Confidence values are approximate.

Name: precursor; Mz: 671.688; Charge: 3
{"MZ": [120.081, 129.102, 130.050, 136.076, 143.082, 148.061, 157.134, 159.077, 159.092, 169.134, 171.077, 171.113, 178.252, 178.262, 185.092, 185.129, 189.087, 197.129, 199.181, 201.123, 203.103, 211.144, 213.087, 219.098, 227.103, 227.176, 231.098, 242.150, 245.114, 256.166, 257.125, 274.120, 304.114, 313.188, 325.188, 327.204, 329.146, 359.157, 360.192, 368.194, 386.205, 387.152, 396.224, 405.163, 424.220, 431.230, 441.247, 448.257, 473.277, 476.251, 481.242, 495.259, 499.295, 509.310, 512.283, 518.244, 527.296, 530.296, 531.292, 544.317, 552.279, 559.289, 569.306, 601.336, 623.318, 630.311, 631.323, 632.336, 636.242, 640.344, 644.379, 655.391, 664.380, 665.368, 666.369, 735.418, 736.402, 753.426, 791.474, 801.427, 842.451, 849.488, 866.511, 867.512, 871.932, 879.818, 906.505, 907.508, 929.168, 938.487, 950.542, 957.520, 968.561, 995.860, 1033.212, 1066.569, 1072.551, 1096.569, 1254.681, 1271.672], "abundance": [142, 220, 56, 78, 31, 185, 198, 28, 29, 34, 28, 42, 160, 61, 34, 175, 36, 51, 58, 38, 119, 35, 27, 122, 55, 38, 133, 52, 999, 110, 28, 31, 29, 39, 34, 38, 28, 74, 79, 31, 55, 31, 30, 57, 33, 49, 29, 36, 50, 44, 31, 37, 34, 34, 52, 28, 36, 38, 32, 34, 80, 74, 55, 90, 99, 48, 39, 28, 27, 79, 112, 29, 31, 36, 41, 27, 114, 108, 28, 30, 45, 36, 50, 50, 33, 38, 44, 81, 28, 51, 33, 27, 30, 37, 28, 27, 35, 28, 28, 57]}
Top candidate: ALAANAGALITSTDILGTNPE - 0.99
Calculated monoisotopic mass: 2012.0426 Da; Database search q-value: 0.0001; Protein match: E3 ubiquitin-protein ligase ZFP91 (ZFP91, Q96JP5); Residues: 461-481; Order not fixed by the main ion series: A1-L2, T11-I15, L16-T18
Annotated peaks:
130.050	y1-H2O
143.082	internal AA
148.061	y1
157.134	a2
159.077	internal GT
171.077	internal TS-H2O
171.113	internal LG
185.129	b2
189.087	internal TS
199.181	internal LI-CO
227.103	y2-H2O
227.176	internal LI
242.150	internal GAL
245.114	y2
256.166	b3
257.125	internal AAN
304.114	internal STD
313.188	internal AGAL
327.204	b4
359.157	y3
386.205	internal LGTN
405.163	internal TSTD
424.220	b5-NH3
441.247	b5
495.259	b6-NH3
512.283	b6
552.279	b7-NH3
569.306	b7
623.318	b8-NH3
630.311	y6
640.344	b8
735.418	b9-H2O
736.402	b9-NH3
753.426	b9
849.488	b10-NH3
866.511	b10
867.512	b10 iso1

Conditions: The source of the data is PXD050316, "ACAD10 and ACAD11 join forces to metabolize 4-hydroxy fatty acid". Sample species: Homo sapiens. The study examines how ACAD10 and ACAD11 metabolize 4-hydroxy fatty acids and how ACAD10 is internally cleaved during maturation. This dataset contains proteomic analysis of HA-tagged ACAD10 pulled down from HepG2 cells, used to map the internal cleavage site of ACAD10 by searching with trypsin or GluC (semi-specific) digestion settings. Recorded for this sample: material: cell lysate affinity pull-down; extract: anti-HA pull-down. The peptides result from digestion with Glu-C. The mass spectrometer used was Orbitrap Fusion Lumos, with HCD as the fragmentation method.